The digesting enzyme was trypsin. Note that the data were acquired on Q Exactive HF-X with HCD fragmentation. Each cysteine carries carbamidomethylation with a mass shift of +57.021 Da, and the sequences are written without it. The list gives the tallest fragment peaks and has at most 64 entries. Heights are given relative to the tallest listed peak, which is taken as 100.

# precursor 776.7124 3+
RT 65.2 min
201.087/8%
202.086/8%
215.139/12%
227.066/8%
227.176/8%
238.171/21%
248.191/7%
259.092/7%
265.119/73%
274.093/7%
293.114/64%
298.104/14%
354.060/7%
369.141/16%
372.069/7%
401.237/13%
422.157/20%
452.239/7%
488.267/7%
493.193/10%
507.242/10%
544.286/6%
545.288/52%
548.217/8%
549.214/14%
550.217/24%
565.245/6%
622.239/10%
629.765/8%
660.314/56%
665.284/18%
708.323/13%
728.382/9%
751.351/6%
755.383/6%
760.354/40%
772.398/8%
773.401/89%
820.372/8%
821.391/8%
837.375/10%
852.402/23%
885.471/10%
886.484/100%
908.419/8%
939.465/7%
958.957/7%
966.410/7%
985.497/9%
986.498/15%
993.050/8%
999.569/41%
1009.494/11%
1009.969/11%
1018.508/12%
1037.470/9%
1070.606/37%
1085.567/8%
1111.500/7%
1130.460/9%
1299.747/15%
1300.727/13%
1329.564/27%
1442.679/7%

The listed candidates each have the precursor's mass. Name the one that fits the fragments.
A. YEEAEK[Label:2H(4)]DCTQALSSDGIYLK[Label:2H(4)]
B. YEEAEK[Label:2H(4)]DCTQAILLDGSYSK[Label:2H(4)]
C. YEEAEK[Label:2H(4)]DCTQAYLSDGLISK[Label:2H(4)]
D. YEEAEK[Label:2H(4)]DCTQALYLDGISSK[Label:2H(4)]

Choose B, YEEAEK[Label:2H(4)]DCTQAILLDGSYSK[Label:2H(4)].

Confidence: 0.99
Peak annotations: 201.09 (int(EA)); 227.18 (int(IL)); 238.17 (y2); 259.09 (int(EE)); 265.12 (a2); 293.11 (b2); 401.24 (y3); 422.16 (b3); 488.27 (y4); 493.19 (b4); 545.29 (y5); 622.24 (b5); 629.77 (b10 2+); 660.31 (y6); 665.28 (b11 2+); 755.38 (y7-H2O); 773.40 (y7); 886.48 (y8); 999.57 (y9); 1018.51 (y18 2+); 1037.47 (b18-NH3 2+); 1070.61 (y10); 1130.46 (b9); 1329.56 (b11)